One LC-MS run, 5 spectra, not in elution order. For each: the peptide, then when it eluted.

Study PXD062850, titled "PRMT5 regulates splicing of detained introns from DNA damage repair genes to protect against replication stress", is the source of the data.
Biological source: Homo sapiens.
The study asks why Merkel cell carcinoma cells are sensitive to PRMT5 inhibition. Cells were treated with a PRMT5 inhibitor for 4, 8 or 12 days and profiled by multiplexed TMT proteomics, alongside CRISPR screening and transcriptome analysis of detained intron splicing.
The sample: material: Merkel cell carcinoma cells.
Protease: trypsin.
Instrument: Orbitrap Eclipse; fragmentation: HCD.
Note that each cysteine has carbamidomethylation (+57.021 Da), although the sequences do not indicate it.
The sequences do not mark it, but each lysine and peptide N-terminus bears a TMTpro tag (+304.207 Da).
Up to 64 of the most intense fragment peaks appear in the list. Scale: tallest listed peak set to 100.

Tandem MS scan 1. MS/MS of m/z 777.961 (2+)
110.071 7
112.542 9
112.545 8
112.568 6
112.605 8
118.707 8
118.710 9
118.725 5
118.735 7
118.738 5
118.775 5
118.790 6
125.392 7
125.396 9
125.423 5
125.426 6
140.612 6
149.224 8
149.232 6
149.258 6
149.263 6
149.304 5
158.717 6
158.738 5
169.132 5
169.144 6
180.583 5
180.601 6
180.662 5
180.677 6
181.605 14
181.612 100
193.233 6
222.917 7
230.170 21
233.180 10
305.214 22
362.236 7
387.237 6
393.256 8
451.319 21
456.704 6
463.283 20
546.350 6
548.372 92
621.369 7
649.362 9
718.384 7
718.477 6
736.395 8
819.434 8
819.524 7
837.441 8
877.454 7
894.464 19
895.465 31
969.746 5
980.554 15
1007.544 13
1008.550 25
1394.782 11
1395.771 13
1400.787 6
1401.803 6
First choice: GTWSTGLPK
Reliability: 99%
Marked peaks:
ion	m/z
y1	451.319
y2	548.372
y4	718.477
y5	819.524
b1	362.236
b2	463.283
b3	649.362
b4	736.395
b5	837.441
b6	894.464
b7	1007.544
b4-H2O	718.384
b5-H2O	819.434
a3	621.369
intact tag	305.214
RT: 31.9 min

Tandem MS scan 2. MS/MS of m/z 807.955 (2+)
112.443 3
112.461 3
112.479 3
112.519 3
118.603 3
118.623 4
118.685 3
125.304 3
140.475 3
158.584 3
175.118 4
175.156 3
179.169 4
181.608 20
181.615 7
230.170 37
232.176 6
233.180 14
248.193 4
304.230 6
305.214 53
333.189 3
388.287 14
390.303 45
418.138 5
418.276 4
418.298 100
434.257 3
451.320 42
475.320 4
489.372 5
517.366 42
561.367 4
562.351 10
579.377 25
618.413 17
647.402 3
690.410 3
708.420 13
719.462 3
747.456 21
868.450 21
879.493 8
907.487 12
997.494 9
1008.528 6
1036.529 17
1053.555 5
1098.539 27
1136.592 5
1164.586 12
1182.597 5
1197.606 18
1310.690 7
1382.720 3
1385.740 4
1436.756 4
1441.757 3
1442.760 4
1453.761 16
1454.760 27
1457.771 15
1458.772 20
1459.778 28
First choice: LVTECEQK
Reliability: 99%
Marked peaks:
ion	m/z
y1	451.320
y2	579.377
y3	708.420
y4	868.450
y5	997.494
y6	1098.539
y7	1197.606
b1	418.298
b2	517.366
b3	618.413
b4	747.456
b5	907.487
b6	1036.529
b7	1164.586
y2-H2O	561.367
y2-NH3	562.351
y3-H2O	690.410
a1	390.303
a2	489.372
a4	719.462
a5	879.493
a6	1008.528
a7	1136.592
internal CEQ	418.138
intact tag	305.214
RT: 18.6 min

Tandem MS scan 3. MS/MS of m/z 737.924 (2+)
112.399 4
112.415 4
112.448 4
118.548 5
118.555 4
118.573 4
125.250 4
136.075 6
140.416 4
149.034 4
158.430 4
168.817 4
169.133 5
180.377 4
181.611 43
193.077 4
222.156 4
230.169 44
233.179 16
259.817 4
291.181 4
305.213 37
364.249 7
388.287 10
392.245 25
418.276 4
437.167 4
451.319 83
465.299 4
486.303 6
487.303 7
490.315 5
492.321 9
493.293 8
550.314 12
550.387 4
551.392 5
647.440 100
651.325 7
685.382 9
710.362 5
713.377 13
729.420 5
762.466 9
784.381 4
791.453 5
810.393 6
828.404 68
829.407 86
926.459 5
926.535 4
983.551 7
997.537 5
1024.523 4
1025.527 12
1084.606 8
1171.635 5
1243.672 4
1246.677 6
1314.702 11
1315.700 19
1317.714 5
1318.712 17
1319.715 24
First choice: STGYDPVK
Reliability: 99%
Marked peaks:
ion	m/z
y1	451.319
y2	550.387
y3	647.440
y4	762.466
b1	392.245
b2	493.293
b3	550.314
b4	713.377
b5	828.404
b7	1024.523
b5-H2O	810.393
a1	364.249
a2	465.299
a4	685.382
internal TGYD	437.167
imm(Y)	136.075
intact tag	305.213
RT: 16.6 min

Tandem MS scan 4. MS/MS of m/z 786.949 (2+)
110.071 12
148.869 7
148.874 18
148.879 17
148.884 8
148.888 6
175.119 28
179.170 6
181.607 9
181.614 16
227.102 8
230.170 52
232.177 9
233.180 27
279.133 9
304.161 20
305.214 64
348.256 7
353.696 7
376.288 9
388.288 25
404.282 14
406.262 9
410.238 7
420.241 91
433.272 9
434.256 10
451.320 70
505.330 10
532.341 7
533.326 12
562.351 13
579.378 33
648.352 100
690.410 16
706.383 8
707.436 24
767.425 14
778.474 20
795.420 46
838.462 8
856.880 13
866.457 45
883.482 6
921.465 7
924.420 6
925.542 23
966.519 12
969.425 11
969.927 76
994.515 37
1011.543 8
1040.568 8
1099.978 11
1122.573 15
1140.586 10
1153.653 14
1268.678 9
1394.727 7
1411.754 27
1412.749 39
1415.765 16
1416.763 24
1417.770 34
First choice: DLDFAQQK
Reliability: 99%
Marked peaks:
ion	m/z
y1	451.320
y2	579.378
y3	707.436
y4	778.474
y5	925.542
y6	1040.568
y7	1153.653
b1	420.241
b2	533.326
b3	648.352
b4	795.420
b5	866.457
b6	994.515
b7	1122.573
y2-NH3	562.351
y3-NH3	690.410
a2	505.330
a4	767.425
a5	838.462
a6	966.519
intact tag	305.214
RT: 28.5 min

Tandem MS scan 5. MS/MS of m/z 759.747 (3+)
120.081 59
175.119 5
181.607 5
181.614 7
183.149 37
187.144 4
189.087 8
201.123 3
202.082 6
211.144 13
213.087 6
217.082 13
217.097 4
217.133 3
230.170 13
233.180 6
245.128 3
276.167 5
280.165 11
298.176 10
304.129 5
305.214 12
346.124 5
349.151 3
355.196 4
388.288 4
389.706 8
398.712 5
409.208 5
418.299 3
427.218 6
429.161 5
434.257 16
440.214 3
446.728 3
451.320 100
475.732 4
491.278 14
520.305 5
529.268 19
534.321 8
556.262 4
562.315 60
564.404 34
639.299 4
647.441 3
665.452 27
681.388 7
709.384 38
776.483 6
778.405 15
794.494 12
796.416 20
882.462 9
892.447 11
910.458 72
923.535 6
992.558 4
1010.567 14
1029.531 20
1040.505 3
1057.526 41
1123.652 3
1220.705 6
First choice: EGAFSNFPISEETIK
Reliability: 99%
Marked peaks:
ion	m/z
y1	451.320
y2	564.404
y3	665.452
y4	794.494
y5	923.535
y6	1010.567
y7	1123.652
y8	1220.705
b1	434.257
b2	491.278
b3	562.315
b4	709.384
b5	796.416
b6	910.458
b7	1057.526
y3-H2O	647.441
y4-H2O	776.483
y6-H2O	992.558
b5-H2O	778.405
b6-H2O	892.447
b7-NH3	1040.505
a3	534.321
a4	681.388
a6	882.462
a7	1029.531
internal PI-CO	183.149
internal SE-CO	189.087
internal IS	201.123
internal SN	202.082
internal PI	211.144
internal SE	217.082
internal FP-CO	217.133
internal FP	245.128
internal PIS-H2O	280.165
internal PIS	298.176
internal SEE	346.124
internal FSN	349.151
internal PISE	427.218
internal PISEE	556.262
imm(F)	120.081
intact tag	305.214
RT: 54.0 min